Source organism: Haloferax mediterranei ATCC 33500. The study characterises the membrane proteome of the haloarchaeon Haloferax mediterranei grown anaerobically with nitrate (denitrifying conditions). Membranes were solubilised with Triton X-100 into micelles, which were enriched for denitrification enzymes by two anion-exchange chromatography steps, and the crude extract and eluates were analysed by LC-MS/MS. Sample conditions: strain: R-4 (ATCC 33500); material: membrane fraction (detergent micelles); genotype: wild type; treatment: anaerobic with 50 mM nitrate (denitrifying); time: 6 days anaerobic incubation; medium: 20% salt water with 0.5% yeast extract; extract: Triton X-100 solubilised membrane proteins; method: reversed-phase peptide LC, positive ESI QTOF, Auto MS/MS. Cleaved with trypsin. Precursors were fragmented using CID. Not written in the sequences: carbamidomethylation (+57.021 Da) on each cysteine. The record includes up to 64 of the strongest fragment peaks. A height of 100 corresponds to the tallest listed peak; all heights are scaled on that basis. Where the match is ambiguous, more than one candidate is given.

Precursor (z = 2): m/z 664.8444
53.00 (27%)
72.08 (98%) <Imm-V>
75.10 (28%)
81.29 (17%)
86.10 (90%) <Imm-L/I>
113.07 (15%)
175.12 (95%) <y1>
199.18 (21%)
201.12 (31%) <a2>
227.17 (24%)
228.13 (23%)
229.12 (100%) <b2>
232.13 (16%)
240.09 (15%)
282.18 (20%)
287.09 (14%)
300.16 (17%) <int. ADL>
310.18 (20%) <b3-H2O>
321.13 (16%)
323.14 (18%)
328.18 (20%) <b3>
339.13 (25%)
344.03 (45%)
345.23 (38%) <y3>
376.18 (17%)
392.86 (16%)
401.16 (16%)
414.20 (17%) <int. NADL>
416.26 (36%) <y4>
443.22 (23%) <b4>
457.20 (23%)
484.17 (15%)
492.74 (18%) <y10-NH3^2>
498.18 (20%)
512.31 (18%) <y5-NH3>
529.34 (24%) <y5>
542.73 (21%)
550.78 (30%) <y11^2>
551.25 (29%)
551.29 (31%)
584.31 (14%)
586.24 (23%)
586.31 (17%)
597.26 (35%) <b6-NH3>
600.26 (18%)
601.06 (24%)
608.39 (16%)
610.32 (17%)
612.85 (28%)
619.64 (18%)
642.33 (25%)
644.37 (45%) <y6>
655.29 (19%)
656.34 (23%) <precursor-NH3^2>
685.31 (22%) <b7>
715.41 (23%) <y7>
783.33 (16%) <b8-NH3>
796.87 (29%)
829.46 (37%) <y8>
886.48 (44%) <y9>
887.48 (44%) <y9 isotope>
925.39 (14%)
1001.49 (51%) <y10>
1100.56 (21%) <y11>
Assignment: LDVDGNADLAAVR
Probability correct: 99%
Elemental formula: C55H93N17O21
Intensity explained: 57%
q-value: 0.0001
Neutral mass: 1327.674 Da